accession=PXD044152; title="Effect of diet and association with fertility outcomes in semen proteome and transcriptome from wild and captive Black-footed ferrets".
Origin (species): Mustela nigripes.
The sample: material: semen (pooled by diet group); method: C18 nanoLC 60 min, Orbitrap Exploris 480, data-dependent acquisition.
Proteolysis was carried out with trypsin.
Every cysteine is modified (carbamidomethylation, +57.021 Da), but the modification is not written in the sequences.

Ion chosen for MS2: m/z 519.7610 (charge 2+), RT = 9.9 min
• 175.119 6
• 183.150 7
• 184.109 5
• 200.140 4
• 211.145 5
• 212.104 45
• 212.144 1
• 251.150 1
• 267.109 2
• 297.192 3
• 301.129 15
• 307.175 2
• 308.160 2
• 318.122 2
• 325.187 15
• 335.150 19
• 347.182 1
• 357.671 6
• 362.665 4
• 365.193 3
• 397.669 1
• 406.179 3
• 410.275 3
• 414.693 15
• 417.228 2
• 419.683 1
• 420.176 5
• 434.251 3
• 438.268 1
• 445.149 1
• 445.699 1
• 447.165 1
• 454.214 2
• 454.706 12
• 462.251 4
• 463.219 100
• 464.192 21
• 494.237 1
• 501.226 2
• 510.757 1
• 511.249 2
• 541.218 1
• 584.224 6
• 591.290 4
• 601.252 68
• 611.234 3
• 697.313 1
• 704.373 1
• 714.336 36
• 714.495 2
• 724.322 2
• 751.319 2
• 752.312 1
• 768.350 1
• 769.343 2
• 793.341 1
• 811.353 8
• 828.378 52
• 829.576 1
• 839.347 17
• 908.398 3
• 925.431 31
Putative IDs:
1. IPNIHECR: near certain, 99%
Modified residues: only the fixed ones; Theoretical neutral mass: 1037.5076 Da; Neutral mass: 1037.507 Da; Stretches of unproven order: none
Assignments:
175.119	y1
183.150	a2
184.109	PN-CO internal
211.145	b2
212.104	PN internal
251.150	IH internal
267.109	HE internal
297.192	a3
301.129	y4 2+
307.175	b3-H2O
308.160	b3-NH3
318.122	y2-NH3
325.187	b3
335.150	y2
357.671	y5 2+
365.193	NIH internal
406.179	y6-NH3 2+
410.275	a4
414.693	y6 2+
438.268	b4
447.165	y3-NH3
454.214	y7-H2O 2+
454.706	y7-NH3 2+
463.219	y7 2+
464.192	y3
494.237	NIHE internal
510.757	p-H2O 2+
511.249	p-NH3 2+
584.224	y4-NH3
591.290	PNIHE internal
601.252	y4
697.313	y5-NH3
704.373	b6
714.336	y5
751.319	PNIHEC internal
811.353	y6-NH3
828.378	y6
908.398	y7-NH3
925.431	y7